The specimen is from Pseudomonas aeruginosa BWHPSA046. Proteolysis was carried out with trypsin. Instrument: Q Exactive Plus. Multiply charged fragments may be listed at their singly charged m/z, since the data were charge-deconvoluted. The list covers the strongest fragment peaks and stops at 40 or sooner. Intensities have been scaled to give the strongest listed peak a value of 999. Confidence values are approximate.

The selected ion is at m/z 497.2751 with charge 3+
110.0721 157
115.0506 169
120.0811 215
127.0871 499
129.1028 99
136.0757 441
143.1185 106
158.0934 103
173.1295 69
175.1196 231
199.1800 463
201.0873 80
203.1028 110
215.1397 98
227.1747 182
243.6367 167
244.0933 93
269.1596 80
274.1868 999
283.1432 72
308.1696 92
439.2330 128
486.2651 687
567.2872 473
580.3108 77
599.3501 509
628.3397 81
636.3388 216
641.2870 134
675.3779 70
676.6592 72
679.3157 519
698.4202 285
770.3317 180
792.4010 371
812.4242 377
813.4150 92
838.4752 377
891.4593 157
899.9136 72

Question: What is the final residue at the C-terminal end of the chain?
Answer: It is arginine (R).

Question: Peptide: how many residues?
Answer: The peptide has 13 residues.

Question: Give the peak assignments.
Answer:
y1 +R: 175.1196
y2 +V: 274.1868
y4 +PD: 486.2651
y4(2+): 243.6367
y5 +L: 599.3501
y6 +V: 698.4202
b3 +VAH: 308.1696
b5(2+) +EQ: 283.1432
b6 +N: 679.3157
b7 +L: 792.4010
b8 +V: 891.4593
y1-17: 158.0934
a2: 143.1185
immonium H: 110.0721

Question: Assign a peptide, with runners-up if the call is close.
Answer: VAHEQNLVLPDVR (99%)

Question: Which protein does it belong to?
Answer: Sulfite reductase (CAZ10_30890, A0A0C7CWV3), residues 375 to 387 (not unique: other genes encoding it, 7).

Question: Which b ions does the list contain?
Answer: b3, b5, b6, b7 and b8.

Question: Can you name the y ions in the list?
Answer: y1, y2, y4, y5 and y6.